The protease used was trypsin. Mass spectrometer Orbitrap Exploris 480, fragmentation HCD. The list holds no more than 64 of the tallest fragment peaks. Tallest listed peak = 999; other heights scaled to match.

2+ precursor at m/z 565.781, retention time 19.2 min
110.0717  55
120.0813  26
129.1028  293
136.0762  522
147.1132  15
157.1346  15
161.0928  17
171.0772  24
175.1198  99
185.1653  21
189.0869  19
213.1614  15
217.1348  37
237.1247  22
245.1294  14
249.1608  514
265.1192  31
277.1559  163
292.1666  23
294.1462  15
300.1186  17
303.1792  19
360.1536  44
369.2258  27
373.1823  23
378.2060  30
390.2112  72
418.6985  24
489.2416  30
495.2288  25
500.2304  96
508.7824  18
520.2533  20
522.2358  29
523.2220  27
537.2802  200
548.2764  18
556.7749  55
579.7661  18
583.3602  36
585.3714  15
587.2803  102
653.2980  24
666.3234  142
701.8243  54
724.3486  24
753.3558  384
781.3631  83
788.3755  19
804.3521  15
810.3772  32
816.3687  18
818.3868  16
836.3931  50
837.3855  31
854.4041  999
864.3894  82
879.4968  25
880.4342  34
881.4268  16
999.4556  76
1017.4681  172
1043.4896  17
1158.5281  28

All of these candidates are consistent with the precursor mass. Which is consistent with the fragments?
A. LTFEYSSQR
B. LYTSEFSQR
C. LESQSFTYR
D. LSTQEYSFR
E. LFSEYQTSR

Final answer: B, LYTSEFSQR. Match counts for b and y ions: 4 for A, 10 for B, 2 for C, 2 for D and 2 for E.

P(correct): 0.99
Fragment ions:
120.0813 F immonium
136.0762 Y immonium
161.0928 internal-TS-28
171.0772 internal-TS-18
175.1198 y1
189.0869 internal-TS
237.1247 internal-YT-28
249.1608 a2
265.1192 internal-YT
277.1559 b2
303.1792 y2
373.1823 y3-17
378.2060 b3
390.2112 y3
418.6985 y7-18^2
500.2304 y8-18^2
520.2533 y4-17
537.2802 y4
556.7749 p-18^2
666.3234 y5
753.3558 y6
810.3772 b7-18
836.3931 y7-18
837.3855 y7-17
854.4041 y7
999.4556 y8-18
1017.4681 y8
Probably mixed in: YKPFDYVGHPEADR, 3+, precursor 565.27. Ions: b2 292.1666, y5 587.2803, y7 781.3631, y8 880.4342, y9 1043.4896, y10 1158.5281